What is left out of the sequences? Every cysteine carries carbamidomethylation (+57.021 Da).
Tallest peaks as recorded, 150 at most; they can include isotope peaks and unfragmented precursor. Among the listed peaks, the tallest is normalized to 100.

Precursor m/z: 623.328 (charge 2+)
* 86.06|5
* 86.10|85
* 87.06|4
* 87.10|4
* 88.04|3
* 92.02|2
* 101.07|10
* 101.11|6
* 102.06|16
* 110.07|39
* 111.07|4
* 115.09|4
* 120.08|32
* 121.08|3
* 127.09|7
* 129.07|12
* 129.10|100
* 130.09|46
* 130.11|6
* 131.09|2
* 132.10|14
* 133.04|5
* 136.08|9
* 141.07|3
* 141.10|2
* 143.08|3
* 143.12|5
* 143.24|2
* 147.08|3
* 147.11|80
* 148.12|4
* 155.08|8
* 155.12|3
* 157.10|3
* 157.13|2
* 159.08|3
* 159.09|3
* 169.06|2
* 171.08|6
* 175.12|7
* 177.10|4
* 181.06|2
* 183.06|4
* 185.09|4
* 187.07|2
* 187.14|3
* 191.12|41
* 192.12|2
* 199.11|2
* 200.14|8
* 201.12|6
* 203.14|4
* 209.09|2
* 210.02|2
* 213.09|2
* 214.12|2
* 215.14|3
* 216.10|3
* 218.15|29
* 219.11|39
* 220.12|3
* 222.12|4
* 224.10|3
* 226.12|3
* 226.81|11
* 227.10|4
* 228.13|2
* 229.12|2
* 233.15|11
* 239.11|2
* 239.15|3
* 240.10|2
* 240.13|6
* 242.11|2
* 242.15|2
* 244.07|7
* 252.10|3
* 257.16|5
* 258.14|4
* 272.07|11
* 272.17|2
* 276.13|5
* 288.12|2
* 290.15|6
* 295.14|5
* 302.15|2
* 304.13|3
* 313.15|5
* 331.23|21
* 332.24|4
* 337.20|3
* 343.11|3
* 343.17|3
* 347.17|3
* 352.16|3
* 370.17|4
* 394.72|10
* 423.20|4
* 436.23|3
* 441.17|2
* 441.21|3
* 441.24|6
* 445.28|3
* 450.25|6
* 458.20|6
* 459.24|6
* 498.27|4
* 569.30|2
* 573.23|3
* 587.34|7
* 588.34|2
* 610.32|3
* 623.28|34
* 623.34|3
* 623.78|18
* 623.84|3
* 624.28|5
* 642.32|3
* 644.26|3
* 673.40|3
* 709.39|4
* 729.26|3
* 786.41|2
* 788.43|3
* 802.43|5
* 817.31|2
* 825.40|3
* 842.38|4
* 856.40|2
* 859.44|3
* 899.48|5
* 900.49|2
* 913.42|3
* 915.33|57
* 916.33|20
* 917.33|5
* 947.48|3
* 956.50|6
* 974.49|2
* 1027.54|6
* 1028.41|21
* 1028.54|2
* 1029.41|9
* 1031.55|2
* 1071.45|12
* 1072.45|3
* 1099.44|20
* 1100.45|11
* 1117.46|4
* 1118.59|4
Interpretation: AFAGPSQKPETI
Conf.: strong
Molecular formula: C56H88N14O18 | Theoretical neutral mass: 1244.6401 Da | Share of listed intensity explained: 28% | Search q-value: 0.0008 | Protein match: Thrombospondin-4 (THBS4, P35443) | Residues: 159-170 | Neutral mass: 1244.641 Da
Ion assignments: [(132.10, "y1"), (233.15, "y2"), (459.24, "y4"), (587.34, "y5"), (802.43, "y7"), (899.48, "y8"), (450.25, "y8^2+"), (956.50, "y9"), (1027.54, "y10"), (219.11, "b2"), (290.15, "b3"), (347.17, "b4"), (215.14, "y2-H2O"), (191.12, "a2"), (224.10, "internal-GPS-H2O"), (226.12, "internal-AGP"), (242.11, "internal-GPS"), (276.13, "internal-FAG"), (295.14, "internal-PSQ-H2O"), (313.15, "internal-PSQ"), (370.17, "internal-GPSQ"), (441.24, "internal-PSQK"), (86.10, "L/I immonium"), (101.07, "Q immonium"), (101.11, "K immonium"), (102.06, "E immonium"), (120.08, "F immonium"), (87.10, "L/I immonium isotope"), (121.08, "F immonium isotope"), (192.12, "a2 isotope"), (220.12, "b2 isotope"), (588.34, "y5 isotope"), (900.49, "y8 isotope"), (1028.54, "y10 isotope")]

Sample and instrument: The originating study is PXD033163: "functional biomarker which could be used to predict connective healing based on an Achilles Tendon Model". Derived from Homo sapiens. Conditions of this sample: material: Achilles tendon biopsy; clinical group: acute Achilles tendon rupture; method: C18 nanoLC, Q Exactive HF, data-dependent HCD. The digestion used trypsin. Dissociation method: HCD.